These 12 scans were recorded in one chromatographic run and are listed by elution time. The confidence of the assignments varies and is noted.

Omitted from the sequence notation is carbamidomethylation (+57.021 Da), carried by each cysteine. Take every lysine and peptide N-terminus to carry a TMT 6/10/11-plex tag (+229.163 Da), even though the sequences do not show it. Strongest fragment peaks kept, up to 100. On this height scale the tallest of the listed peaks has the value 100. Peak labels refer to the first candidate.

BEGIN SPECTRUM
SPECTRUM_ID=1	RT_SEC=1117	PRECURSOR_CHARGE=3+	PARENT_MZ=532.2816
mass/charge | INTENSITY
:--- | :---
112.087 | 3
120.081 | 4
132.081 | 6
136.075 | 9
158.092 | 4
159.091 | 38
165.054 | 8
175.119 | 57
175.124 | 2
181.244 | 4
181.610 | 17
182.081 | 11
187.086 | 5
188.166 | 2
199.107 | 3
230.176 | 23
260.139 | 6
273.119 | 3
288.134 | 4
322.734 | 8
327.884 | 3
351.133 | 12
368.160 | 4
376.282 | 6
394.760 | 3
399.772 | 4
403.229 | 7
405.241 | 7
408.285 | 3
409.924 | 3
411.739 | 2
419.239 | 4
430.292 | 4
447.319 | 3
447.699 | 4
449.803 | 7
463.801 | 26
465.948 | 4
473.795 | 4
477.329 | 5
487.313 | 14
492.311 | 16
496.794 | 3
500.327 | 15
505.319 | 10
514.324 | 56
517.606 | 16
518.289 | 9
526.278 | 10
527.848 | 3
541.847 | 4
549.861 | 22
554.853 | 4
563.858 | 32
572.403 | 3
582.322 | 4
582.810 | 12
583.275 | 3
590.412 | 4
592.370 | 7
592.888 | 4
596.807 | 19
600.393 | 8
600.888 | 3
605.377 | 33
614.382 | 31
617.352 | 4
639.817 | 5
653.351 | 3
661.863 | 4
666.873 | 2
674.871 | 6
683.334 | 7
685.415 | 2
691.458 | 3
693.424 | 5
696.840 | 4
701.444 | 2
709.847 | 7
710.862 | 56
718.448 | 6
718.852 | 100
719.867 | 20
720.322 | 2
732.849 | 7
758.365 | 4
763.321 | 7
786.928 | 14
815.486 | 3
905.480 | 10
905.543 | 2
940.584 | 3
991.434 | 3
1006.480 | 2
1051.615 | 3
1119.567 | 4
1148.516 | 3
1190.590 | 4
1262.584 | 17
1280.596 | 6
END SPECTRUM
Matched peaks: {"y1": 175.119, "y3": 403.229, "y7²⁺": 447.699, "y10²⁺": 583.275, "y11²⁺": 639.817, "b2": 430.292, "b3": 487.313, "b4": 600.393, "b5": 701.444, "b6": 815.486, "y1-NH3": 158.092, "y2-NH3": 273.119, "y6-NH3": 763.321, "y10-NH3": 1148.516, "parent-H2O³⁺": 526.278, "imm(R-NH3)": 112.087}
Possible identities:
1. SLGITNPEEIDR plus a sodium ion in place of a proton (+21.982 Da), site not determined, probability 40%
2. other, probability 60%

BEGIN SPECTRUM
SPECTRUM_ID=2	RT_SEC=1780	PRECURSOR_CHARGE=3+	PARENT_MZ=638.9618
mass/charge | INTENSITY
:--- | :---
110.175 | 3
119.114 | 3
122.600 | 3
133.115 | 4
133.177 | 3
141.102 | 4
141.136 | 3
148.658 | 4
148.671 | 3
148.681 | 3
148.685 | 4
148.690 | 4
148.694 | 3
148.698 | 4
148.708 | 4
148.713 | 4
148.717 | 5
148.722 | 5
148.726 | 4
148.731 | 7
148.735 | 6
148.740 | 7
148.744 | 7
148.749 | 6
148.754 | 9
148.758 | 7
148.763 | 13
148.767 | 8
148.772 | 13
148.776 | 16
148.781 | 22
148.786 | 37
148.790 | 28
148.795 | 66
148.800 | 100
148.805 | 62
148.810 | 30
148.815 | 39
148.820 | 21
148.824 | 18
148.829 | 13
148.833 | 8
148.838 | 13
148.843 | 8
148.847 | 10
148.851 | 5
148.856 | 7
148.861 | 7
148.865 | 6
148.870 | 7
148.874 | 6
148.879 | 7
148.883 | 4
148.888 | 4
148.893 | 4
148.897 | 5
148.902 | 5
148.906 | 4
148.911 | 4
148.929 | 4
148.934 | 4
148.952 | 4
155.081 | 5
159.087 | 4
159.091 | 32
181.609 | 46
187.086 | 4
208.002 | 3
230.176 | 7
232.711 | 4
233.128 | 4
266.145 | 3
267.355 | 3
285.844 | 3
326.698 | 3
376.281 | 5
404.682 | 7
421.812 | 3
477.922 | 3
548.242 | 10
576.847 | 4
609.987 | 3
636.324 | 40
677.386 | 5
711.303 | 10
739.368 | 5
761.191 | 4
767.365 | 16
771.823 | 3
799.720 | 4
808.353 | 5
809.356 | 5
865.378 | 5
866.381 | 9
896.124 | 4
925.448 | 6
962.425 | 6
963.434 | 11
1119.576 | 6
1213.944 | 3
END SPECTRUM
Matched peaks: {"y6": 548.242, "y7": 711.303, "y8": 808.353, "y8²⁺": 404.682, "y9": 865.378, "y10": 962.425, "b4": 636.324, "b5": 767.365, "a5": 739.368, "imm(W)": 159.091, "y8 isotope": 809.356}
Possible identities:
1. AGYDMWPGPYGSGGS[Formyl]R, probability 20%
2. AGYDMWPGPYGS[Formyl]GGSR, probability 20%
3. other, probability 60%
Same sequence; the site is what is uncertain.

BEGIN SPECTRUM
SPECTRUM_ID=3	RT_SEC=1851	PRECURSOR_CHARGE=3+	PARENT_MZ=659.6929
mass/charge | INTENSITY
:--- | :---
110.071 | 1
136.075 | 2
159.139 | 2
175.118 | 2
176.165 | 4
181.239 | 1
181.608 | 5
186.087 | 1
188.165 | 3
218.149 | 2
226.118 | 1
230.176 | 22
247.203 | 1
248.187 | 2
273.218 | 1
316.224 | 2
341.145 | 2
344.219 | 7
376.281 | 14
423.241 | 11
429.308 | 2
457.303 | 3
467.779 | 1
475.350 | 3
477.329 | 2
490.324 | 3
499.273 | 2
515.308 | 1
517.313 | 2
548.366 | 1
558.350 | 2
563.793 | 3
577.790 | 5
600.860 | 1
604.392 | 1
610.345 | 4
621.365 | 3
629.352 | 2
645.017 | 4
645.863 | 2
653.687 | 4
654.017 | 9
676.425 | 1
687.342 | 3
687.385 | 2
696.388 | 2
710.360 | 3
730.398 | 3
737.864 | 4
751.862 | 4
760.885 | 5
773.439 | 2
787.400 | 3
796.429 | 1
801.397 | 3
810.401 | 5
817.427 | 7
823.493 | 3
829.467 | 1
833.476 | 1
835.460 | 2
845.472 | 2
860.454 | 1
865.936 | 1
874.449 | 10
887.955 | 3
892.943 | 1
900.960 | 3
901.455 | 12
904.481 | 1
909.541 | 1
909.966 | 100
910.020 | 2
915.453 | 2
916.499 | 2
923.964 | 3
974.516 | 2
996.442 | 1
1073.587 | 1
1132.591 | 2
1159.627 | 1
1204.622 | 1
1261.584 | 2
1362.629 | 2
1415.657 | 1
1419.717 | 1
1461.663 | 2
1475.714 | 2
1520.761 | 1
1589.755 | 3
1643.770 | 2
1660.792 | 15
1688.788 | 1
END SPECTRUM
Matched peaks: nothing assigned
Possible identities: none found

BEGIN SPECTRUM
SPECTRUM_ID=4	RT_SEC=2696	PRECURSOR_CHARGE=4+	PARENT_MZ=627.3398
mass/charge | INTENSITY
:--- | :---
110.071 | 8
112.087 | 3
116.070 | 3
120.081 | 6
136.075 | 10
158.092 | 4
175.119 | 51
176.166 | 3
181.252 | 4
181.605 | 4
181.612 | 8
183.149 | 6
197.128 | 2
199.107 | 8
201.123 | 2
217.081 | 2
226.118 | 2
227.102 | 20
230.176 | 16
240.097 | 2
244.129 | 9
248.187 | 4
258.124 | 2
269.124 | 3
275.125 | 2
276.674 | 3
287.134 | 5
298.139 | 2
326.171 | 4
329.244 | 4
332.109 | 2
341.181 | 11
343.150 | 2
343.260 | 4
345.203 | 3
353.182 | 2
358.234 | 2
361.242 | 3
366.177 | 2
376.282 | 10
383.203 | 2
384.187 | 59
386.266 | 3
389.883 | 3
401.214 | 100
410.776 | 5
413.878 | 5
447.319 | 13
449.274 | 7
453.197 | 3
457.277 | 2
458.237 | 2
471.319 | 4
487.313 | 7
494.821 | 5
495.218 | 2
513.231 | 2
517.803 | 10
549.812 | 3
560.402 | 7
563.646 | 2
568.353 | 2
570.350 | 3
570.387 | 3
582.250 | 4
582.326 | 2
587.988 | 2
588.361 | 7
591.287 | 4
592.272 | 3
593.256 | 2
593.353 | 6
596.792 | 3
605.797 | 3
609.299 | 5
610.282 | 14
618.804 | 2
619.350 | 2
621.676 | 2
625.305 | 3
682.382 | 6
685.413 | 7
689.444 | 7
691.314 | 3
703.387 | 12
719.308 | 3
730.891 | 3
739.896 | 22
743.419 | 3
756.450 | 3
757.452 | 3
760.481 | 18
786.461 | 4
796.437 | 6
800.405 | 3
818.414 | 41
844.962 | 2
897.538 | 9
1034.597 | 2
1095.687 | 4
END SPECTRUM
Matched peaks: {"y1": 376.282, "y2": 447.319, "y3": 560.402, "y4": 689.444, "y5": 760.481, "y6": 897.538, "y6²⁺": 449.274, "y7": 1034.597, "y7²⁺": 517.803, "y8²⁺": 582.326, "y10²⁺": 682.382, "y11²⁺": 739.896, "y12²⁺": 796.437, "y13²⁺": 844.962, "y13³⁺": 563.646, "b1": 329.244, "b2": 386.266, "b3": 487.313, "b4": 588.361, "b5": 703.387, "b6": 818.414, "y11-H2O²⁺": 730.891, "b4-H2O": 570.350, "b6-H2O": 800.405, "int(DPI)": 326.171, "int(TDD)": 332.109, "imm(H)": 110.071}
Possible identities:
1. VGTTDDPIDSLEHHAEIAK, probability 99%
Modified residues: only the fixed ones | Molecular formula: C103[13C]8H178N26[15N]2O37 | Taxon: Escherichia coli

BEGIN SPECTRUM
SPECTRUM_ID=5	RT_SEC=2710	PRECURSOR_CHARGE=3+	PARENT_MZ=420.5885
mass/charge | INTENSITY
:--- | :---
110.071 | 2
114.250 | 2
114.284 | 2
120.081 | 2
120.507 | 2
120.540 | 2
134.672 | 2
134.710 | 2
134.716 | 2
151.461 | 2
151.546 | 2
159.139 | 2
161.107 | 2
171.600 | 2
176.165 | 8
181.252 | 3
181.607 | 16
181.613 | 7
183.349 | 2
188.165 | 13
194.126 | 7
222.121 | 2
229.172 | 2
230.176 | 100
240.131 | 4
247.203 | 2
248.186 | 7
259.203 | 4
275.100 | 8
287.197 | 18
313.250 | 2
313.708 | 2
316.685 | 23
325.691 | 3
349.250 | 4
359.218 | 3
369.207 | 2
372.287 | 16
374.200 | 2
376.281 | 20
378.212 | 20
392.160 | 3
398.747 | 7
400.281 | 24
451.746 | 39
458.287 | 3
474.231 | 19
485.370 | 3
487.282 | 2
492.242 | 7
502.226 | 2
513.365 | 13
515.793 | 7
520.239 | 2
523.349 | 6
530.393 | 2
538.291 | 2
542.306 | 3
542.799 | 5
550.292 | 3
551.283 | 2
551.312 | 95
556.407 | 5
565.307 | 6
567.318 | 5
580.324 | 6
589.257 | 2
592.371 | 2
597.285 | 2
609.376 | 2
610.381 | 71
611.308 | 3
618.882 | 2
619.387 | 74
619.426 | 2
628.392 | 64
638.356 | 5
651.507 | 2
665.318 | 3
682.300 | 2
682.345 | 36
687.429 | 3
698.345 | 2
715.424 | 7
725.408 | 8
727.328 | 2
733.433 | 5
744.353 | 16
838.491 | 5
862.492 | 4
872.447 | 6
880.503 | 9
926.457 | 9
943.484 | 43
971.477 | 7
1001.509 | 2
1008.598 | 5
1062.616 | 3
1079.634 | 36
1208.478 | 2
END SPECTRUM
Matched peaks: nothing assigned
Possible identities: no peptide assigned

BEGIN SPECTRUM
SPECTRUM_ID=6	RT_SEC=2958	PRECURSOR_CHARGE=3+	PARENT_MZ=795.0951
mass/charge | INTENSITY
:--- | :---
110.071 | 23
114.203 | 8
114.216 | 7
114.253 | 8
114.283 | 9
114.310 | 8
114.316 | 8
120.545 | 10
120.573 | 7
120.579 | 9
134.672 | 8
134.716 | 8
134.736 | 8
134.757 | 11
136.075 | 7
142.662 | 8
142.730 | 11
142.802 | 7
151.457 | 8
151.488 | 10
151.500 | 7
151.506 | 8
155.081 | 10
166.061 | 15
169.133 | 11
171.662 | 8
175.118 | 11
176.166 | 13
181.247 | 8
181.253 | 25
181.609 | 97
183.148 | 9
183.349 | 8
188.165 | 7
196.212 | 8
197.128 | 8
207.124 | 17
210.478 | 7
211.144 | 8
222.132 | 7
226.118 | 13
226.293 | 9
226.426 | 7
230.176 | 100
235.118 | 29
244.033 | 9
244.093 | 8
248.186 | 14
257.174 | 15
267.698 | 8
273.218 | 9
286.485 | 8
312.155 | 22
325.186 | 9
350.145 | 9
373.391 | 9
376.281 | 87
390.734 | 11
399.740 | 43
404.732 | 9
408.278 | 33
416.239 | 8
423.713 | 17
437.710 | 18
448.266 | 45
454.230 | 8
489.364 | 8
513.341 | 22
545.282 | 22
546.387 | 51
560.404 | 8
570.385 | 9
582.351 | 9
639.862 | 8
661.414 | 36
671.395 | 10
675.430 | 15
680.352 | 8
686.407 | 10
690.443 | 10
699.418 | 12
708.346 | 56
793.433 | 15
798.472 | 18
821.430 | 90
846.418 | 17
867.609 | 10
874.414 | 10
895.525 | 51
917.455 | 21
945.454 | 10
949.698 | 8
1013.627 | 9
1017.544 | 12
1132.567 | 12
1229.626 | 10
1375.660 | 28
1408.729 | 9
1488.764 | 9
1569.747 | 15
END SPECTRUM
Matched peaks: {"y1": 376.281, "y2": 489.364, "y3": 546.387, "y4": 661.414, "y5": 798.472, "y5²⁺": 399.740, "y6": 895.525, "y6²⁺": 448.266, "b2": 416.239, "b3": 545.282, "b4": 708.346, "b5": 821.430, "b7": 1017.544, "b8": 1132.567, "b11": 1375.660, "b12": 1488.764, "y5-H2O²⁺": 390.734, "a1": 273.218, "a4": 680.352, "a5": 793.433, "int(EGG)": 244.093, "int(PVD)": 312.155, "int(PHD)": 350.145, "imm(H)": 110.071, "imm(Y)": 136.075}
Possible identities:
1. ADEYLPVDEGGIPHDGLK, probability 99%
Modified residues: only the fixed ones | Molecular formula: C101[13C]8H169N23[15N]2O34 | Taxon: Escherichia coli

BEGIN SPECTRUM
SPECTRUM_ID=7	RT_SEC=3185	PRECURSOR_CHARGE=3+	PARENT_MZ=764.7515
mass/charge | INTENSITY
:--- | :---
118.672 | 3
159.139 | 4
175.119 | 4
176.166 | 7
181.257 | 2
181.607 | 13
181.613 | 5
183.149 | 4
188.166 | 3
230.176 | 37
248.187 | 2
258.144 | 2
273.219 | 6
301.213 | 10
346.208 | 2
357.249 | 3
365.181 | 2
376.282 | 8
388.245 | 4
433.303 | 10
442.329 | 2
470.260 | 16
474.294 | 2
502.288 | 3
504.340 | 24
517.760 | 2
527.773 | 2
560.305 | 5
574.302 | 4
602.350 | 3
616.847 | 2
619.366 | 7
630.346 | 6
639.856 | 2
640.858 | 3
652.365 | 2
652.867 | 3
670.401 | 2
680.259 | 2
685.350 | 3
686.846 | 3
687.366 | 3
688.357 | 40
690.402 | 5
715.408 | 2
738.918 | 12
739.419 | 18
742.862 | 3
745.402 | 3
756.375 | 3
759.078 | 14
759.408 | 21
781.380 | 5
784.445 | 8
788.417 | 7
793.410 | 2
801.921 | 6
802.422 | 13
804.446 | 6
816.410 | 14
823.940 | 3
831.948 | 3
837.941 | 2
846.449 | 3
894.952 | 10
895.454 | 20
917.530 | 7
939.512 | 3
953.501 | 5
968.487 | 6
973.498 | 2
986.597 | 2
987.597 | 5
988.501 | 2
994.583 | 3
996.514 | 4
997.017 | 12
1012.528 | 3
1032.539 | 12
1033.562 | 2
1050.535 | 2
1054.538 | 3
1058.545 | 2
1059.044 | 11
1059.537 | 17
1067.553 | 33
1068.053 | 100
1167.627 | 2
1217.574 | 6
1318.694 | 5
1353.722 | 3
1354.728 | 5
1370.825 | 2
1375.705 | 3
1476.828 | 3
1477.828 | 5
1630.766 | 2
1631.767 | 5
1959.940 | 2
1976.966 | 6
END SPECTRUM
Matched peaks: {"y1": 376.282, "y2": 433.303, "y3": 504.340, "y4": 619.366, "y5": 690.402, "y6": 804.446, "y7": 917.530, "y8": 1054.538, "y8²⁺": 527.773, "y9": 1167.627, "y10²⁺": 640.858, "y12": 1476.828, "y12²⁺": 738.918, "y14²⁺": 831.948, "y17²⁺": 996.514, "b1": 301.213, "b2": 388.245, "b3": 502.288, "b4": 630.346, "b5": 687.366, "b6": 816.410, "b8": 1012.528, "b11": 1375.705, "b7-H2O": 895.454, "a1": 273.219, "a3": 474.294, "a4": 602.350, "a6": 788.417, "parent-NH3³⁺": 759.078, "int(PVILD[Cation:Na])": 560.305, "y12²⁺ isotope": 739.419, "parent-NH3³⁺ isotope": 759.408, "y12 isotope": 1477.828}
Possible identities:
1. ASNQGEPVILDINADAGK and a sodium ion in place of a proton (+21.982 Da), position not fixed by the fragments, probability 90%
Taxon: Escherichia coli

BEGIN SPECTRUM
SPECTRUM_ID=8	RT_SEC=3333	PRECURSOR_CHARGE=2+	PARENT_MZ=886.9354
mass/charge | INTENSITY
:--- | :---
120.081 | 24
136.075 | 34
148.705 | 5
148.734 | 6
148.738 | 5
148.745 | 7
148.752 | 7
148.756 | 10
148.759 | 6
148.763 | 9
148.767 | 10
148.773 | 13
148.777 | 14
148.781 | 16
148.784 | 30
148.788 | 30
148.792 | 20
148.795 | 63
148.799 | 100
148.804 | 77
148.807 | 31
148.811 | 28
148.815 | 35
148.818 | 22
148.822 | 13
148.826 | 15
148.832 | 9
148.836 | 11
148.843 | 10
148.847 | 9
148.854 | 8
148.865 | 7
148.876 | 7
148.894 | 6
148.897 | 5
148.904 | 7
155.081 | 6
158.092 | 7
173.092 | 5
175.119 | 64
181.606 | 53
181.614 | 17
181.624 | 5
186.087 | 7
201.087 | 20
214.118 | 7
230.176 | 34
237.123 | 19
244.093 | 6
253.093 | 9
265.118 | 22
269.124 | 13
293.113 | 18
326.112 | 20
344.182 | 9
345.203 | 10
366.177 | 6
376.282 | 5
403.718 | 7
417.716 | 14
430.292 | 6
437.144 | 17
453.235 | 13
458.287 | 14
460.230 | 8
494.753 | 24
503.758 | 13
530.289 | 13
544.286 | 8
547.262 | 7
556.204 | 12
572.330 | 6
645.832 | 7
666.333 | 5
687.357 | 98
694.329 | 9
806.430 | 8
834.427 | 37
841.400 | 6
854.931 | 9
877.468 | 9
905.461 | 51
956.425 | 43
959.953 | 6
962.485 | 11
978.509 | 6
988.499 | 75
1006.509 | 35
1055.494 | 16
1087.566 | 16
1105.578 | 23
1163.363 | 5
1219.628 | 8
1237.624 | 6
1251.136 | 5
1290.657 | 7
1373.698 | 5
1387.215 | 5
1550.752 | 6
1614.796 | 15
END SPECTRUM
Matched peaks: {"b1": 345.203, "b2": 458.287, "b3": 572.330, "b4": 687.357, "b5": 834.427, "b6": 905.461, "b7": 1006.509, "b8": 1105.578, "b9": 1219.628, "b10": 1290.657, "y2-H2O": 201.087, "b7-H2O": 988.499, "b8-H2O": 1087.566, "b11-H2O": 1373.698, "a2": 430.292, "a5": 806.430, "a6": 877.468, "imm(F)": 120.081, "imm(Y)": 136.075}
Possible identities:
1. DLNDFATVNATYEA, probability 99%
Modified residues: only the fixed ones | Molecular formula: C75[13C]4H118N17[15N]O28 | Taxon: Escherichia coli

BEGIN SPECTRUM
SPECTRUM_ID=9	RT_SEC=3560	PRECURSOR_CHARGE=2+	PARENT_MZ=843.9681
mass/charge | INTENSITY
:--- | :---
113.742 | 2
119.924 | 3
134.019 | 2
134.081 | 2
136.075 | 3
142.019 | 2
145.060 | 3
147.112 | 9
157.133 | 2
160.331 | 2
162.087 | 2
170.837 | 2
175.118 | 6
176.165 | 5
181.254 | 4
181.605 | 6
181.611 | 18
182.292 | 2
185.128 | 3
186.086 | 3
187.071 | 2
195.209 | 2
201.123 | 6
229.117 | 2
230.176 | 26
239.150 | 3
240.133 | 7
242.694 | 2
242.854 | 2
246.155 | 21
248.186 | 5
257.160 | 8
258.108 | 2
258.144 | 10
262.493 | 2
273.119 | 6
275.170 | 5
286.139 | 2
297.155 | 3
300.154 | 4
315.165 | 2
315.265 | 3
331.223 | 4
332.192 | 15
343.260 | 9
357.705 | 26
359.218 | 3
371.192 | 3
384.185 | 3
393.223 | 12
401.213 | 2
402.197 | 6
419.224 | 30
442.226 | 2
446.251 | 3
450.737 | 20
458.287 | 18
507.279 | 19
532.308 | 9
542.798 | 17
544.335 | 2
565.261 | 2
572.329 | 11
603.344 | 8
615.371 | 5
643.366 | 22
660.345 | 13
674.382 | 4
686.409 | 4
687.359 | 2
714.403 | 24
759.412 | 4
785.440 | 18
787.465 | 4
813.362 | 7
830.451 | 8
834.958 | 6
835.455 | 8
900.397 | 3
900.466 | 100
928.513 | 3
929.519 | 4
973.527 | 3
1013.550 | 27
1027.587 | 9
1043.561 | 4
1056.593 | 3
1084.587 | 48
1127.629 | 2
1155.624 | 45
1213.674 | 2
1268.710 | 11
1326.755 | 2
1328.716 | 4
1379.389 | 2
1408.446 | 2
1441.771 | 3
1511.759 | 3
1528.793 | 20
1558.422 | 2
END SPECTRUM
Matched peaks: {"y1": 175.118, "y2": 246.155, "y9": 928.513, "y10": 1027.587, "y13": 1328.716, "b1": 359.218, "b2": 446.251, "b4": 660.345, "b5": 759.412, "b6": 830.451, "b7": 929.519, "b8": 1043.561, "b10": 1213.674, "b11": 1326.755, "b12": 1441.771, "y7-NH3²⁺": 371.192, "a1": 331.223, "parent-H2O²⁺": 834.958, "parent-NH3²⁺": 835.455}
Possible identities:
1. ESVDVAVNLGIDAR, probability 90%
Modified residues: only the fixed ones | Molecular formula: C69[13C]4H124N19[15N]O25 | Taxon: Escherichia coli

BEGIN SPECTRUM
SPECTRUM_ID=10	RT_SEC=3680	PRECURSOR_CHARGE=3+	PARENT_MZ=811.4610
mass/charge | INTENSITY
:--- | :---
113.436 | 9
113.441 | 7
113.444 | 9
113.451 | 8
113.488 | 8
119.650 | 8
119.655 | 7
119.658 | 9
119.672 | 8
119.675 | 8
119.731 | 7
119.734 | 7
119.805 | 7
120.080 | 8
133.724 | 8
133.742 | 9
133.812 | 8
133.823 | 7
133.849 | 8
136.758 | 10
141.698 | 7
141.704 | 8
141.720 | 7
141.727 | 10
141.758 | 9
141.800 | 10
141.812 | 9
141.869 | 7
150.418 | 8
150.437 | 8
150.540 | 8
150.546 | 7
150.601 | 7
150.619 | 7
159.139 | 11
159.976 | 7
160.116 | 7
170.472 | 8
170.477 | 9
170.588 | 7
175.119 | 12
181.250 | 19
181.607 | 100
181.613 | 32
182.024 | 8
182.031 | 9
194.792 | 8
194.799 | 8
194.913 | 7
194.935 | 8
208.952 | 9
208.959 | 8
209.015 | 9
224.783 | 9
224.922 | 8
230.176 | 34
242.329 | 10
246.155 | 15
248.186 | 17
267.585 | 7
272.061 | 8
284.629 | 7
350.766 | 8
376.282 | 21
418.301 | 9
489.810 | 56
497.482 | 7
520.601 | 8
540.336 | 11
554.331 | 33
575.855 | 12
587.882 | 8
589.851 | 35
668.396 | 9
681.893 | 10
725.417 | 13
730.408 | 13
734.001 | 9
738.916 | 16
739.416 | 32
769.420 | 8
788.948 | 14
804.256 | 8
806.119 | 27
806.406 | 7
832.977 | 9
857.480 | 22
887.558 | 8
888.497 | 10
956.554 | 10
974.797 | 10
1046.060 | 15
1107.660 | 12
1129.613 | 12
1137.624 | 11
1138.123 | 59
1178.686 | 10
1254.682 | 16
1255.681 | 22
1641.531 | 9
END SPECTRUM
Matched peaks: {"y1": 175.119, "y2": 246.155, "y8": 857.480, "y9": 956.554, "y12": 1254.682, "b2²⁺": 350.766, "b4²⁺": 489.810, "b5": 1107.660, "b5²⁺": 554.331, "b6": 1178.686, "b6²⁺": 589.851, "b8²⁺": 681.893, "b9²⁺": 738.916, "b17²⁺": 1129.613, "y7-NH3": 769.420, "b9-NH3²⁺": 730.408, "y12 isotope": 1255.681}
Possible identities:
1. LKYDEAPSNVAQAVIEAR, probability 99%
Modified residues: only the fixed ones | Molecular formula: C102[13C]8H180N26[15N]2O33 | Taxon: Escherichia coli

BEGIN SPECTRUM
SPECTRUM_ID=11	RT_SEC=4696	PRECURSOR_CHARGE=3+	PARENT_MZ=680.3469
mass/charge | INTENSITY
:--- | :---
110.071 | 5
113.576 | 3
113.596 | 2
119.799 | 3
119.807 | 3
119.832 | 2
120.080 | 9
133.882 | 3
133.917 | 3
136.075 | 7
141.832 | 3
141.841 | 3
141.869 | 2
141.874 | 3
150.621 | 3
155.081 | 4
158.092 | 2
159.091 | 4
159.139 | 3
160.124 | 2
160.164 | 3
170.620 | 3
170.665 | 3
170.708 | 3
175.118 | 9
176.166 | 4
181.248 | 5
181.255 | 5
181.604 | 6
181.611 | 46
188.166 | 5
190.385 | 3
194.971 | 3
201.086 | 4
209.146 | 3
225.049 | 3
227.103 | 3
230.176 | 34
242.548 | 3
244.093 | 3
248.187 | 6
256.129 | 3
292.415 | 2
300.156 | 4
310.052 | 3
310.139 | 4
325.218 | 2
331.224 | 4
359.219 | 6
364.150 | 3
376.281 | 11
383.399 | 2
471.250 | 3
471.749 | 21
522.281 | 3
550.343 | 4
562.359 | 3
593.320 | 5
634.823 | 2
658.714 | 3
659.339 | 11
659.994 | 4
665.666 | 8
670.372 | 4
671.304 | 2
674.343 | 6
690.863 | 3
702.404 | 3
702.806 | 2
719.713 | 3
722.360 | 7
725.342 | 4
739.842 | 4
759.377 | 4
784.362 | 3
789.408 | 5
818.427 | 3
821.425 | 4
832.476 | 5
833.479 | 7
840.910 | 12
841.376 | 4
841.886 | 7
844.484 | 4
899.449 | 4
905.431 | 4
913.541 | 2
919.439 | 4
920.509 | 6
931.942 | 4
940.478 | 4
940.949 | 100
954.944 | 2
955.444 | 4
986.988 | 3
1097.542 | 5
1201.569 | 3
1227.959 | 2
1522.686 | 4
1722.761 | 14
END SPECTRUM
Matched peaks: {"y1": 376.281, "y2": 562.359, "y6²⁺": 471.749, "y9²⁺": 659.339, "y11²⁺": 759.377, "y12²⁺": 840.910, "b1": 359.219, "b2": 522.281, "b3": 593.320, "b4": 722.360, "b5": 821.425, "b7": 1097.542, "y8-NH3": 1201.569, "a1": 331.224, "parent-H2O³⁺": 674.343, "int(AEV)": 300.156, "int(YAE)": 364.150, "imm(F)": 120.080, "imm(Y)": 136.075, "imm(W)": 159.091}
Possible identities:
1. EYAEVFEGTAEWK with a sodium ion in place of a proton (+21.982 Da); the site is not settled, probability 90%
Taxon: Escherichia coli

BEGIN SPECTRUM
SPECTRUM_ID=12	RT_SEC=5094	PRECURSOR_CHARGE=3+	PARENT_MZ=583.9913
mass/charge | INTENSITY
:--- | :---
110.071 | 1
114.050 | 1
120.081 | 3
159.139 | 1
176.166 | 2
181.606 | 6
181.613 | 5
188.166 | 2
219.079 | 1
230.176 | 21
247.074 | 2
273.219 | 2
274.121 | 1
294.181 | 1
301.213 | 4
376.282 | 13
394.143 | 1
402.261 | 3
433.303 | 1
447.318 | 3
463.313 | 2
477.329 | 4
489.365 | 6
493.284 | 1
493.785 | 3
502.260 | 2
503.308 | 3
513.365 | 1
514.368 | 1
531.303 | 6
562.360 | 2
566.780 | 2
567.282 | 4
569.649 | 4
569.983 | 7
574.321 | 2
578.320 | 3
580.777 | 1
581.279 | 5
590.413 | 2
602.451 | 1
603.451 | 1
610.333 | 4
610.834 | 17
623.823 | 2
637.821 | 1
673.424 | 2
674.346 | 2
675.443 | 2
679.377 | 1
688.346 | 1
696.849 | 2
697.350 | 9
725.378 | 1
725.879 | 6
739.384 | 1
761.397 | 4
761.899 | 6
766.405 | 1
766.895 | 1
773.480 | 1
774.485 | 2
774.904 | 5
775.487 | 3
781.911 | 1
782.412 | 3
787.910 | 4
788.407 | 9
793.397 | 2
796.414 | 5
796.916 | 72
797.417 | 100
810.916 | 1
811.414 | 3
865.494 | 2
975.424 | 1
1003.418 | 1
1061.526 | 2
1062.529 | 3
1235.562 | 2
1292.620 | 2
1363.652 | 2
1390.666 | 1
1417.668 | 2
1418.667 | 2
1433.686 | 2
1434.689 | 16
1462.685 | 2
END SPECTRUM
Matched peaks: {"y1": 376.282, "y2": 477.329, "y3": 590.413, "y6²⁺": 493.284, "y8²⁺": 610.333, "y10²⁺": 725.378, "b1": 301.213, "b2": 402.261, "b3": 531.303, "a1": 273.219, "a3": 503.308, "parent-NH3³⁺": 578.320, "imm(F)": 120.081}
Possible identities:
1. ATEFSPFELTK plus a sodium ion in place of a proton (+21.982 Da), site not determined, probability 40%
2. other, probability 60%

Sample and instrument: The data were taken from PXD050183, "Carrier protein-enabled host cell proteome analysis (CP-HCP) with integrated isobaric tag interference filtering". The sample was sourced from Escherichia coli. The study tests how a high-abundance recombinant protein (BSA) interferes with quantification of E. coli host cell proteins in TMT-multiplexed carrier-proteome experiments. It compares MS2 and MS3 (SPS with real-time search) acquisition methods and introduces an interference detection channel to flag co-isolation and co-fragmentation. Sample conditions: strain: DH5-alpha; material: cell lysate digest; medium: LB broth. Digested with trypsin. The measurements used Orbitrap Fusion as the mass spectrometer and HCD for fragmentation.